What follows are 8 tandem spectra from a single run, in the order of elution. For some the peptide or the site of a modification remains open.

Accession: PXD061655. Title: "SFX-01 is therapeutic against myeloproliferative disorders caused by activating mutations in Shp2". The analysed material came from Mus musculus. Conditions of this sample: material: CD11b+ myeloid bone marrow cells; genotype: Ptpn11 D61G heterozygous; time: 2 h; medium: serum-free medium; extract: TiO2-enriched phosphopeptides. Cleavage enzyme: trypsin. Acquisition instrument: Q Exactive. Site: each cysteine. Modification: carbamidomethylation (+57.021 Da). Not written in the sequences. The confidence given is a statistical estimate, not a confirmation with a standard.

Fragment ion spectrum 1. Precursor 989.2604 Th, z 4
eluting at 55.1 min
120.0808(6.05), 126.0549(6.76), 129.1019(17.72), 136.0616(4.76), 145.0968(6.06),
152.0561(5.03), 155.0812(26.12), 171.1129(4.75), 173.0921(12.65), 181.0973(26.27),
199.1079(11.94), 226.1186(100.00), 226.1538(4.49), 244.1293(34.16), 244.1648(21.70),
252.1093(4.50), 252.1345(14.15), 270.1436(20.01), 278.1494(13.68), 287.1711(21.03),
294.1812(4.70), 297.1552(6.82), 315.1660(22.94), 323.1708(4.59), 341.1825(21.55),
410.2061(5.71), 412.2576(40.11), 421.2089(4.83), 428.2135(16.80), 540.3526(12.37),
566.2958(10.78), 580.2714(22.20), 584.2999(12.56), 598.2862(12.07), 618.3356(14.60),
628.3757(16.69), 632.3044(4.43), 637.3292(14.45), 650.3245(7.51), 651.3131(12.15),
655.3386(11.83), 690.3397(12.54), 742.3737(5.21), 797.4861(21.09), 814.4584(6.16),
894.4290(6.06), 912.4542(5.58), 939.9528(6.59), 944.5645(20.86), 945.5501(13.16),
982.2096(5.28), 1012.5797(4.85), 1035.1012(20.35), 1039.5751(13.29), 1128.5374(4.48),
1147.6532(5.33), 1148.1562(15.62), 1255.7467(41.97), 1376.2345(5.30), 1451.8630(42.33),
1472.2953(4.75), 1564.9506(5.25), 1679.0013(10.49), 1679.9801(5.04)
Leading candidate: ATAAPTAASST[Phospho]PPPEGATPQPGVHNLPVPTLFGTVKPAPK isolated at M+1
Confidence in the match: 0.50
Competing matches: ATAAPTAASS[Phospho]TPPPEGATPQPGVHNLPVPTLFGTVKPAPK isolated at M+1 [0.20]; ATAAPTAASSTPPPEGAT[Phospho]PQPGVHNLPVPTLFGTVKPAPK isolated at M+1 [0.15]
Same sequence; the site is what is uncertain.
Taxon: Mus musculus
Matched peaks (best match): 226.1186 is b3-H2O; 1451.8630 is y14; 1255.7467 is y12; 412.2576 is y4; 244.1293 is b3; 181.0973 is internal-PT-H2O; 155.0812 is b2-H2O; 315.1660 is b4; 244.1648 is y2; 341.1825 is internal-TAAP; 797.4861 is y8; 287.1711 is a4; 944.5645 is y9; 1035.1012 is y20 2+; 270.1436 is internal-APT; 129.1019 is y1-H2O; 428.2135 is internal-PTAAS; 628.3757 is y12 2+; 1148.1562 is y22 2+ isotope; 618.3356 is internal-PGVHNL; 637.3292 is b8-H2O; 252.1345 is internal-APT-H2O; 173.0921 is b2; 584.2999 is b7; 540.3526 is y5; 199.1079 is internal-PT; 655.3386 is b8; 566.2958 is b7-H2O; 1679.0013 is y16; 297.1552 is b4-H2O; 145.0968 is a2; 120.0808 is imm F; 912.4542 is b11-H3PO4; 1147.6532 is y22 2+; 1564.9506 is y15; 742.3737 is b9; 421.2089 is internal-PPPE; 171.1129 is internal-PT-CO; 1472.2953 is y29 2+; 294.1812 is internal-PVP; 323.1708 is internal-PQP; 252.1093 is internal-HN; 226.1538 is y2-H2O

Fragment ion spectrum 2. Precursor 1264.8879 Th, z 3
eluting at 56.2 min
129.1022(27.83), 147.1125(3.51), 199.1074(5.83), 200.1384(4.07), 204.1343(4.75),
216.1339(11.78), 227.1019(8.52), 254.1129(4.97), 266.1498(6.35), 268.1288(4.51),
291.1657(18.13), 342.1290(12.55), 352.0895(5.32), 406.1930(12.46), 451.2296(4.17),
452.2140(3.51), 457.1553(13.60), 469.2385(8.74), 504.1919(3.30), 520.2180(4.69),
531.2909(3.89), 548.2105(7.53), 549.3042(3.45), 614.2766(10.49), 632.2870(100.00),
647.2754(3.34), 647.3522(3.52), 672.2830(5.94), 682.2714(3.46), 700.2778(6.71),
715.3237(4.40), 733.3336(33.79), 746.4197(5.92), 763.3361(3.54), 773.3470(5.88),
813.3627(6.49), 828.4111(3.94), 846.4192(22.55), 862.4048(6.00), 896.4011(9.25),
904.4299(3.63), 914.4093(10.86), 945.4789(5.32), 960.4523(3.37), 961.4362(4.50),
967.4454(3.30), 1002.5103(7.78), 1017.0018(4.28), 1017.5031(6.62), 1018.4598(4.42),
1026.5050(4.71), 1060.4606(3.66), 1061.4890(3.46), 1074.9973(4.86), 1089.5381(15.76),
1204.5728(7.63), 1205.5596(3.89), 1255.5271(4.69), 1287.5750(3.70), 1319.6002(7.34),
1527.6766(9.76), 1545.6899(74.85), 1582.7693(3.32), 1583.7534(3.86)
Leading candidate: SKPSS[Phospho]PVVS[Phospho]EKEFNLDDNIPEDDSGVLTPEDSGK isolated at M+1
Confidence in the match: 0.75
Competing matches: SKPS[Phospho]SPVVS[Phospho]EKEFNLDDNIPEDDSGVLTPEDSGK isolated at M+1 [0.25]
Same sequence; the site is what is uncertain.
Taxon: Mus musculus
Matched peaks (best match): 632.2870 is y6; 1545.6899 is y15; 733.3336 is y7; 129.1022 is y1-H2O; 846.4192 is y8; 291.1657 is y3; 1089.5381 is y11; 457.1553 is internal-PEDD; 342.1290 is internal-PED; 406.1930 is y4; 216.1339 is b2; 614.2766 is y6-H2O; 1527.6766 is y15-H2O; 469.2385 is b5-H3PO4; 227.1019 is internal-PE; 1002.5103 is y10; 1204.5728 is y12; 548.2105 is internal-PSS[Phospho]PV; 1319.6002 is y13; 862.4048 is b8; 773.3470 is y15 2+; 199.1074 is b2-NH3; 352.0895 is internal-PSS[Phospho]; 945.4789 is y9; 1074.9973 is b19-H3PO4 2+; 204.1343 is y2; 961.4362 is b17-H3PO4 2+; 1018.4598 is b18-H3PO4 2+; 715.3237 is y7-H2O; 828.4111 is y8-H2O; 1060.4606 is b10-H3PO4; 763.3361 is b7; 147.1125 is y1; 647.2754 is internal-PSS[Phospho]PVV

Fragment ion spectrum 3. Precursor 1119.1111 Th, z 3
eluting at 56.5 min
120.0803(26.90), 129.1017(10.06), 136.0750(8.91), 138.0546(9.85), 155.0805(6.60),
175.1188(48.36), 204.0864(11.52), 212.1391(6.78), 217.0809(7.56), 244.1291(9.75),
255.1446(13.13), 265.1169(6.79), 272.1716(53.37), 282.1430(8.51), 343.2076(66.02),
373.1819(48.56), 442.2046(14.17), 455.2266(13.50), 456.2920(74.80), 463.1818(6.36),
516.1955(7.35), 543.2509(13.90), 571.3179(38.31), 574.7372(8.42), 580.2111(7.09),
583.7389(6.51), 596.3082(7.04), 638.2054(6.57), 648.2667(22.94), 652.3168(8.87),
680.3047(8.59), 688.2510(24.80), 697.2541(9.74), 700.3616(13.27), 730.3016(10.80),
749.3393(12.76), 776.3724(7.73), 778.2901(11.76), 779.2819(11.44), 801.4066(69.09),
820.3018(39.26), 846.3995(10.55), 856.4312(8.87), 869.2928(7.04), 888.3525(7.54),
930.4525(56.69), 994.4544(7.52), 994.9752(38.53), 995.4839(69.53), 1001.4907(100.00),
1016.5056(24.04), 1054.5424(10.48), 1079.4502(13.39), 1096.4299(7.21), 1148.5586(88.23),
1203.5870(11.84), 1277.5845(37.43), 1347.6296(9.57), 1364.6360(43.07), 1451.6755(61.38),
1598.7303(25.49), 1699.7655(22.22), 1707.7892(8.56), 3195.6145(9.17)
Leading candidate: RTDS[Phospho]THS[Phospho]SNESEYTFSSEFAETEDIAPR isolated at M+2
Confidence in the match: 0.40
Competing matches: RTDS[Phospho]THSS[Phospho]NESEYTFSSEFAETEDIAPR isolated at M+2 [0.35]; RTDS[Phospho]THSSNES[Phospho]EYTFSSEFAETEDIAPR isolated at M+2 [0.05]; RTDST[Phospho]HS[Phospho]SNESEYTFSSEFAETEDIAPR isolated at M+2 [0.05]
Same sequence; the site is what is uncertain.
Taxon: Mus musculus
Matched peaks (best match): 1001.4907 is y9; 1148.5586 is y10; 456.2920 is y4; 801.4066 is y7; 343.2076 is y3; 1451.6755 is y13; 930.4525 is y8; 272.1716 is y2; 373.1819 is b3; 175.1188 is y1; 1364.6360 is y12; 571.3179 is y5; 1277.5845 is y11; 120.0803 is imm F; 1598.7303 is y14; 1699.7655 is y15; 442.2046 is b4-H3PO4; 543.2509 is b5-H3PO4; 700.3616 is y6; 255.1446 is y2-NH3; 778.2901 is b6; 697.2541 is b12-H3PO4 2+; 136.0750 is imm Y; 680.3047 is b6-H3PO4; 217.0809 is internal-TD; 869.2928 is b14-H2O 2+; 265.1169 is internal-YT; 638.2054 is b10 2+

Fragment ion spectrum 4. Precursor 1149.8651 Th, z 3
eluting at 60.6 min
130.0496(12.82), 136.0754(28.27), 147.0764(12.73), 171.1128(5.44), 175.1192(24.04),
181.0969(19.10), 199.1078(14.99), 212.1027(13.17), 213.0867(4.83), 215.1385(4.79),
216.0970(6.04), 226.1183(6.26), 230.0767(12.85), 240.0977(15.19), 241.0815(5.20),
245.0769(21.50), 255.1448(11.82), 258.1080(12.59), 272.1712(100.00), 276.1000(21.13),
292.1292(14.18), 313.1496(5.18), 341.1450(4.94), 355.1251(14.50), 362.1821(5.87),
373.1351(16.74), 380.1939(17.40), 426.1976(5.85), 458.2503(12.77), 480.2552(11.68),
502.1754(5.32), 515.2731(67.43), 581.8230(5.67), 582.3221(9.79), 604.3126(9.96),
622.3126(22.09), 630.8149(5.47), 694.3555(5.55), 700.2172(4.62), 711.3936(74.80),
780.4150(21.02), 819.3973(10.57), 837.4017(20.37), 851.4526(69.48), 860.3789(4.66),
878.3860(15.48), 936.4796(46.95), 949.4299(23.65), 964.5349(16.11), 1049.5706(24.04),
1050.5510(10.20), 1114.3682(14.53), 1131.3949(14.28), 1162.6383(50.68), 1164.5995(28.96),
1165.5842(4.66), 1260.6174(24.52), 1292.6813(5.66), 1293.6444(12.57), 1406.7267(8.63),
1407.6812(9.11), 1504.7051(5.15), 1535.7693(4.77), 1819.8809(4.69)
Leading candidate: LEHLESQVLDEQTYQEDEPTIAS[Phospho]PVGWPR isolated at M+1
Confidence in the match: 0.99
Taxon: Mus musculus
Matched peaks: 272.1712 is y2; 711.3936 is y6; 851.4526 is y8-H3PO4; 515.2731 is y4; 1162.6383 is y11-H3PO4; 936.4796 is b8; 1164.5995 is b10; 136.0754 is imm Y; 1260.6174 is y11; 175.1192 is y1; 1049.5706 is b9; 949.4299 is y8; 622.3126 is b5; 245.0769 is internal-DE; 780.4150 is y7-H3PO4; 837.4017 is b7; 181.0969 is internal-PT-H2O; 380.1939 is b3; 373.1351 is internal-DEQ; 964.5349 is y9-H3PO4; 878.3860 is y7; 240.0977 is internal-EQ-H2O; 199.1078 is internal-PT; 355.1251 is internal-DEQ-H2O; 292.1292 is internal-YQ; 458.2503 is y3; 258.1080 is internal-EQ; 1293.6444 is b11; 255.1448 is y2-NH3; 819.3973 is b7-H2O; 604.3126 is b5-H2O; 582.3221 is y11-H3PO4 2+ isotope; 1406.7267 is y13-H3PO4; 216.0970 is internal-SQ; 362.1821 is b3-H2O; 581.8230 is y11-H3PO4 2+; 694.3555 is y6-NH3; 630.8149 is y11 2+; 171.1128 is internal-PT-CO; 502.1754 is internal-QEDE; 1504.7051 is y13; 215.1385 is a2; 1535.7693 is y14-H3PO4; 860.3789 is y7-H2O

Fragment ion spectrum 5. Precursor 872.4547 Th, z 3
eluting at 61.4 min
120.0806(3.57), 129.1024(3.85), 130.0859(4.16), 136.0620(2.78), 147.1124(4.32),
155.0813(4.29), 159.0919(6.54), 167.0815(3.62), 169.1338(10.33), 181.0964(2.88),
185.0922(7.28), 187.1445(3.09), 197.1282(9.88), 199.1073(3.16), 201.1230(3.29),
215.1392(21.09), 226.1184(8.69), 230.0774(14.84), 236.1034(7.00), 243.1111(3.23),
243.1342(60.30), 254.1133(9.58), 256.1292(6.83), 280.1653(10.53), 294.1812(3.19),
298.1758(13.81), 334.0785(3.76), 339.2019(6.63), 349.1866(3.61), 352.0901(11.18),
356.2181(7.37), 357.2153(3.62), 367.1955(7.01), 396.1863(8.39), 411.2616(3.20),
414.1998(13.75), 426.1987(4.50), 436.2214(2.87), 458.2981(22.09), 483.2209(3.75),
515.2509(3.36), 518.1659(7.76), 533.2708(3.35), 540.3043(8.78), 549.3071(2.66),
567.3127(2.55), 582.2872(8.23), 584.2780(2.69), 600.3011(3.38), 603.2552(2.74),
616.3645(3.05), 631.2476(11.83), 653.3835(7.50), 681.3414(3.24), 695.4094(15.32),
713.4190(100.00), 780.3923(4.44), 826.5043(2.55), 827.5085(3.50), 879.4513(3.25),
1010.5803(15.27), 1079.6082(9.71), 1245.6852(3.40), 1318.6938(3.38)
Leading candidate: IEIPVTPTSQSVPSS[Phospho]PSIPGTPTLK isolated at M+2
Confidence in the match: 0.85
Taxon: Mus musculus
Matched peaks: 713.4190 is y7; 243.1342 is b2; 458.2981 is y4; 215.1392 is a2; 695.4094 is y7-H2O; 1010.5803 is y10; 298.1758 is internal-PVT; 414.1998 is internal-PTSQ; 352.0901 is internal-PSS[Phospho]; 280.1653 is internal-PVT-H2O; 169.1338 is internal-PV-CO; 197.1282 is internal-PV; 1079.6082 is y11-H3PO4; 540.3043 is y11-H3PO4 2+; 653.3835 is b6; 356.2181 is b3; 185.0922 is internal-PS; 256.1292 is internal-PGT; 147.1124 is y1; 155.0813 is internal-PG; 130.0859 is y1-NH3; 129.1024 is y1-H2O; 334.0785 is internal-PSS[Phospho]-H2O; 167.0815 is internal-PS-H2O; 357.2153 is y7 2+; 827.5085 is y8 isotope; 600.3011 is internal-PTSQSV; 201.1230 is internal-VT; 681.3414 is y13 2+; 411.2616 is internal-IPVT; 199.1073 is internal-TP; 616.3645 is y6; 181.0964 is internal-TP-H2O; 567.3127 is internal-PGTPTL; 826.5043 is y8

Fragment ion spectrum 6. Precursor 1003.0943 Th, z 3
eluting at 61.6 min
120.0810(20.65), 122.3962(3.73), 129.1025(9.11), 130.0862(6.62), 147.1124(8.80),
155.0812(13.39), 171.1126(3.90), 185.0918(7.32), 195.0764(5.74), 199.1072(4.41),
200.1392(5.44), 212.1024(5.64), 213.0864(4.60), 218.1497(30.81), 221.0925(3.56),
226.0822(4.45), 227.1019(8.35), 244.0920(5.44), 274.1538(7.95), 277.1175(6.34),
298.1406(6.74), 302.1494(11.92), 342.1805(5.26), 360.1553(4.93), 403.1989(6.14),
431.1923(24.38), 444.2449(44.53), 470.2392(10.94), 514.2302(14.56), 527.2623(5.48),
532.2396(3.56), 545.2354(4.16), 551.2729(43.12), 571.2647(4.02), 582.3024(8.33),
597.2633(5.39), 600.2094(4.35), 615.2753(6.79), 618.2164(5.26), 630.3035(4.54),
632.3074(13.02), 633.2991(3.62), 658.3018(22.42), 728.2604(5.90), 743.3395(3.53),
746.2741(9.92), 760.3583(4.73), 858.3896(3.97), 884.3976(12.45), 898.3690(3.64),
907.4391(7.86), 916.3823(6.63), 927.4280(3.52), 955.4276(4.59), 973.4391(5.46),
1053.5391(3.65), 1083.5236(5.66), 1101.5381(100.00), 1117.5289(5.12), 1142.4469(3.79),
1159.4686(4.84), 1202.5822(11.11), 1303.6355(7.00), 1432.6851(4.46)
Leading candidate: MDS[Phospho]SNTQGIENP[Oxidation]GFETTPPFQGMPEAK isolated at M+1
Confidence in the match: 0.98
Taxon: Mus musculus
Matched peaks: 1101.5381 is y10; 444.2449 is y4; 551.2729 is y10 2+; 218.1497 is y2; 658.3018 is internal-PPFQGM; 120.0810 is imm F; 632.3074 is y6; 1202.5822 is y11; 470.2392 is internal-PPFQ; 746.2741 is b7-H3PO4; 129.1025 is y1-H2O; 147.1124 is y1; 227.1019 is internal-PE; 907.4391 is y8; 1303.6355 is y12; 615.2753 is y6-NH3; 298.1406 is internal-PEA; 916.3823 is b9-H3PO4; 130.0862 is y1-NH3; 277.1175 is internal-FE; 1083.5236 is y10-H2O; 527.2623 is internal-PPFQG; 200.1392 is y2-H2O; 244.0920 is internal-EN; 342.1805 is internal-PPF; 618.2164 is b6-H3PO4; 1159.4686 is b11-H3PO4; 760.3583 is y7; 1432.6851 is y13; 226.0822 is internal-EN-H2O; 199.1072 is internal-TP; 171.1126 is internal-GI; 743.3395 is y7-NH3

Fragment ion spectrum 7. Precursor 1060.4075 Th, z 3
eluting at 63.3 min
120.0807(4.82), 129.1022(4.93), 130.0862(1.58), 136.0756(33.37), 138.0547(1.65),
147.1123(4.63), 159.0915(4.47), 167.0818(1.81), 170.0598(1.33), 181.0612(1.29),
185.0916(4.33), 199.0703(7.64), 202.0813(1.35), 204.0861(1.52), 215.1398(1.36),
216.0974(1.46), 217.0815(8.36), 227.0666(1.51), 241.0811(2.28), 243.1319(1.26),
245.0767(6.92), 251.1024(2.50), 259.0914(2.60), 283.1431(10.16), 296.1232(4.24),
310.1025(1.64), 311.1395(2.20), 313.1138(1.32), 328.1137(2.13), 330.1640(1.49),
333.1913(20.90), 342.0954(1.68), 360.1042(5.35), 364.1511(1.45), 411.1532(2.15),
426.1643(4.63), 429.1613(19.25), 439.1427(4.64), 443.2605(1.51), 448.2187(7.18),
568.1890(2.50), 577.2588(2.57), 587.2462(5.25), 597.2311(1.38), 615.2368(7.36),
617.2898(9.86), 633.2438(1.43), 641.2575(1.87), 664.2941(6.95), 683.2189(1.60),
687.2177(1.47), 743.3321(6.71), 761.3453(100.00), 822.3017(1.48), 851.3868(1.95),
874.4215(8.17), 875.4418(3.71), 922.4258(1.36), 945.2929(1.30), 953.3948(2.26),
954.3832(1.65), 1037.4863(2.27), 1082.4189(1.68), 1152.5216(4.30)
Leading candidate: YFDTNSEIEEES[Phospho]EEDEDYIPSEDWK isolated at M+1
Confidence in the match: 0.65
Competing matches: YFDTNS[Phospho]EIEEESEEDEDYIPSEDWK isolated at M+1 [0.30]
Same sequence; the site is what is uncertain.
Taxon: Mus musculus
Matched peaks (best match): 761.3453 is y6; 136.0756 is imm Y; 333.1913 is y2; 429.1613 is internal-PSED; 283.1431 is a2; 217.0815 is internal-DT; 874.4215 is y7; 199.0703 is internal-DT-H2O; 615.2368 is internal-PSEDW; 448.2187 is y3; 664.2941 is y5; 245.0767 is internal-ED; 743.3321 is y6-H2O; 360.1042 is internal-DED; 129.1022 is y1-H2O; 120.0807 is imm F; 147.1123 is y1; 426.1643 is b3; 159.0915 is imm W; 185.0916 is internal-PS; 1152.5216 is y9; 259.0914 is internal-EE; 577.2588 is y4; 241.0811 is internal-EE-H2O; 1037.4863 is y8; 953.3948 is b8-NH3; 311.1395 is b2; 641.2575 is b5; 167.0818 is internal-PS-H2O; 1082.4189 is b9-NH3; 342.0954 is internal-DED-H2O; 130.0862 is y1-NH3; 227.0666 is internal-ED-H2O; 330.1640 is internal-SEI; 216.0974 is y3-NH3 2+; 364.1511 is internal-FDT; 215.1398 is internal-EI-CO; 202.0813 is internal-NS; 243.1319 is internal-EI

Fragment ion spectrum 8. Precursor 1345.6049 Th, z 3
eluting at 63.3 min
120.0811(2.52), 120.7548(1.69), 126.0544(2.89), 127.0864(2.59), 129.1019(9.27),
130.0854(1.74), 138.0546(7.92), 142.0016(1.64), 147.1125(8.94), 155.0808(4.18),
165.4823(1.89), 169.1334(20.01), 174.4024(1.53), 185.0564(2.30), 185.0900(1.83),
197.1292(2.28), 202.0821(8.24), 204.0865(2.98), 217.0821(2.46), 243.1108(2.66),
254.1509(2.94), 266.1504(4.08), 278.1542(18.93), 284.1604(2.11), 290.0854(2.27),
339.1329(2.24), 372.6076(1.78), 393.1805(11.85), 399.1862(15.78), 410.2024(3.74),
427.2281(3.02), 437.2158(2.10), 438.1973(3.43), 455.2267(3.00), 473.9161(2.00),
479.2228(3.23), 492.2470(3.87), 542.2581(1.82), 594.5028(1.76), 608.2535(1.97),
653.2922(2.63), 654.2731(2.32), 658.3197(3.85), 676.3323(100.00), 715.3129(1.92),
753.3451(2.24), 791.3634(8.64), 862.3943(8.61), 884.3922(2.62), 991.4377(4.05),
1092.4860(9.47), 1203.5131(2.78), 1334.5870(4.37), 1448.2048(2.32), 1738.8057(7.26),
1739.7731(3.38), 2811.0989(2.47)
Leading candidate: NSGPVSEVNTGFS[Phospho]PEVKEELNGSFLNQTEADPSVDMK isolated at M+2
Confidence in the match: 0.60
Competing matches: NSGPVSEVNT[Phospho]GFSPEVKEELN[Deamidated]GSFLNQTEADPSVDMK isolated at M+1 [0.20]; NSGPVSEVNT[Phospho]GFSPEVKEELNGSFLNQTEADPSVDMK isolated at M+2 [0.05]
Taxon: Mus musculus
Matched peaks (best match): 676.3323 is y6; 169.1334 is internal-PV-CO; 278.1542 is y2; 399.1862 is internal-DPSV; 393.1805 is y3; 1092.4860 is y10; 129.1019 is y1-H2O; 147.1125 is y1; 791.3634 is y7; 862.3943 is y8; 202.0821 is b2; 1738.8057 is y16; 1334.5870 is y12; 155.0808 is internal-GP; 266.1504 is internal-PVS-H2O; 991.4377 is y9; 492.2470 is y4; 658.3197 is y6-H2O; 438.1973 is b5-NH3; 427.2281 is a5; 455.2267 is b5; 254.1509 is internal-GPV; 1203.5131 is y11-NH3; 243.1108 is internal-NQ; 653.2922 is b7-H2O; 127.0864 is internal-GP-CO; 120.0811 is imm F; 217.0821 is internal-SE; 654.2731 is b7-NH3; 185.0564 is b2-NH3; 197.1292 is internal-PV; 753.3451 is b8-NH3; 339.1329 is b4-NH3; 284.1604 is internal-PVS; 437.2158 is b5-H2O; 185.0900 is internal-PS; 542.2581 is b6; 130.0854 is y1-NH3